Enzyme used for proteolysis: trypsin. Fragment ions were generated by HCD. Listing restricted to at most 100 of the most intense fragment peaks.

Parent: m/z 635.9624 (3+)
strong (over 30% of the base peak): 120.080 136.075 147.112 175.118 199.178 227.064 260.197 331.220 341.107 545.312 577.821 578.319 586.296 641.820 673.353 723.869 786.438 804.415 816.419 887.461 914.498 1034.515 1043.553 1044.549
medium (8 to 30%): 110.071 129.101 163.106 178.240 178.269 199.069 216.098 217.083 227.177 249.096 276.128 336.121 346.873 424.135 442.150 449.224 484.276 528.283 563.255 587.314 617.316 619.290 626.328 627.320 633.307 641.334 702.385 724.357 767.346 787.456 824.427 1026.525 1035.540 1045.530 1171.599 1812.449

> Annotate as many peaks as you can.
110.071	imm(H)
120.080	imm(F)
129.101	y1-H2O
147.112	y1
217.083	a2
227.064	b2-H2O
260.197	y2
341.107	b3-H2O
442.150	b4-H2O
586.296	y10++
641.820	y11-NH3++
702.385	y6
723.869	y12++
816.419	y7
887.461	y8
1034.515	y9
1171.599	y10

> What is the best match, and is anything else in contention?
EDNTFQHFANDNNVLK (confidence 0.99)

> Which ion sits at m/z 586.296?
For m/z 586.296, the assignment is y10++: the last 10 residues (HFANDNNVLK), charge 2+.

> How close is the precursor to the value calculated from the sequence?
The calculated m/z comes out at 635.9624, for an error of 0.0 ppm.